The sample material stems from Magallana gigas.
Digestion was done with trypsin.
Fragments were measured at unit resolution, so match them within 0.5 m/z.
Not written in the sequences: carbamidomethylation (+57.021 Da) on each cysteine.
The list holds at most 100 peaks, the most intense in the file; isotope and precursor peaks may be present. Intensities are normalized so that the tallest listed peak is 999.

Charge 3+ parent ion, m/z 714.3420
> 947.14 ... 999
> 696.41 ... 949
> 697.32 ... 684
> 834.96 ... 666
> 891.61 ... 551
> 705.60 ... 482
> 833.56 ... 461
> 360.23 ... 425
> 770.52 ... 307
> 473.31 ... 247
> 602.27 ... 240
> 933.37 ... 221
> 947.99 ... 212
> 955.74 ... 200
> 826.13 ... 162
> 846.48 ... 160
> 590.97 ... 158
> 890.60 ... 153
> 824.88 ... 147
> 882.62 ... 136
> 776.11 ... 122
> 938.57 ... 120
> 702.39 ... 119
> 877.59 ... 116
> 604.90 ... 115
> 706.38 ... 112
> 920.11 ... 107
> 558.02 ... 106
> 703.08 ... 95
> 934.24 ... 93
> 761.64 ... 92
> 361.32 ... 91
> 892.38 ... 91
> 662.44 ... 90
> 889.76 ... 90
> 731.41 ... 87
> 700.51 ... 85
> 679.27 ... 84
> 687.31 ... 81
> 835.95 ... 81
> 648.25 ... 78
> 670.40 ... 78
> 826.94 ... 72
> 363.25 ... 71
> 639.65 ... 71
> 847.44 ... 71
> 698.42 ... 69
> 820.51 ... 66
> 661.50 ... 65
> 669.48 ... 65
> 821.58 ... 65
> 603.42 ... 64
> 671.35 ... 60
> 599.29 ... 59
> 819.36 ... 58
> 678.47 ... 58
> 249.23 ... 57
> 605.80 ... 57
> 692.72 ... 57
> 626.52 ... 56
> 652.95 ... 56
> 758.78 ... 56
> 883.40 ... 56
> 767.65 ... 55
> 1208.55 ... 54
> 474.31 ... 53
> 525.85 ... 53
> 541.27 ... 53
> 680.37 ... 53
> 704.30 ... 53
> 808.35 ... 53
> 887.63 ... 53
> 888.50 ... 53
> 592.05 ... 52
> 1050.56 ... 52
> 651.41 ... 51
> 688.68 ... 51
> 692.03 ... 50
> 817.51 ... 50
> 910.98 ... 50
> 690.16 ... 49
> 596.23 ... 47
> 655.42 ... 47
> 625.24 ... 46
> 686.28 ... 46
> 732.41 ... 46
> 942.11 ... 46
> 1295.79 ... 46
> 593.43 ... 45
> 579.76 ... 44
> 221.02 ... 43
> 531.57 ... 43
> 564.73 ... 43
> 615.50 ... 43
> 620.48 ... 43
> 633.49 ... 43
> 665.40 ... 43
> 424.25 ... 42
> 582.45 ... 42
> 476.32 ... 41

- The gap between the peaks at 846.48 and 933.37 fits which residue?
  The match is serine (S): gap 86.89, residue mass 87.03.

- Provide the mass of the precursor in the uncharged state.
  The expression (m/z − 1.00728) × 3 evaluates to 2140.004 Da.

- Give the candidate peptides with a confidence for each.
  TFNIDLDKNFSDEEIGAGR
Estimated probability: 0.99

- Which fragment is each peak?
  {"221.02": "a2", "249.23": "b2", "360.23": "y4", "361.32": "y4 iso1", "363.25": "b3", "473.31": "y5", "476.32": "b4", "602.27": "y6", "603.42": "y6 iso1", "604.90": "b10^2+", "648.25": "b11^2+", "686.28": "b6-H2O", "687.31": "b6-NH3", "705.60": "b12^2+", "731.41": "y7", "732.41": "y7 iso1", "770.52": "b13^2+", "776.11": "y14^2+", "819.36": "b7", "833.56": "y15^2+", "834.96": "b14^2+", "846.48": "y8", "847.44": "y8 iso1", "882.62": "b15-H2O^2+", "889.76": "y16^2+", "891.61": "b15^2+", "920.11": "b16^2+", "933.37": "y9", "934.24": "y9 iso1", "947.14": "y17^2+", "955.74": "b17^2+", "1208.55": "b10"}

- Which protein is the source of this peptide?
  Uncharacterized protein (CGI_10007879, K1PND3), residues 233 to 251; number of other genes with the same peptide: 9.

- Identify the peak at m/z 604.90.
  m/z 604.90 is labelled b10^2+, which refers to the first 10 residues (TFNIDLDKNF), charge 2+.